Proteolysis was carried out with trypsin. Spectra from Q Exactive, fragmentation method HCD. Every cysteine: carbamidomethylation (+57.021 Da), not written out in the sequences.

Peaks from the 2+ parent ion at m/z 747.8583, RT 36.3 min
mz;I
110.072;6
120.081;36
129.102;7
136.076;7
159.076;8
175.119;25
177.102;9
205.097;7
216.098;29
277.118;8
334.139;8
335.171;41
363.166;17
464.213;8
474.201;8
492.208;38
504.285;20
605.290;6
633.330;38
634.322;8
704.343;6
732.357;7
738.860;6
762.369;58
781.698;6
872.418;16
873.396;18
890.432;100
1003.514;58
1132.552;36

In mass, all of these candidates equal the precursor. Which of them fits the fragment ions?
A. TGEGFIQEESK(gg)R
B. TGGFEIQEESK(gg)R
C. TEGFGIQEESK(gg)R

Pick B, TGGFEIQEESK(gg)R.

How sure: fairly confident
What each peak is: 120.081 Imm-F | 159.076 b2 | 175.119 y1 | 177.102 int. GF-CO | 205.097 int. GF | 216.098 b3 | 277.118 int. FE | 334.139 int. GFE | 335.171 a4 | 363.166 b4 | 464.213 a5 | 474.201 b5-H2O | 492.208 b5 | 504.285 y3 | 605.290 b6 | 633.330 y4 | 738.860 prec-H2O(2+) | 762.369 y5 | 872.418 y6-H2O | 873.396 y6-NH3 | 890.432 y6 | 1003.514 y7 | 1132.552 y8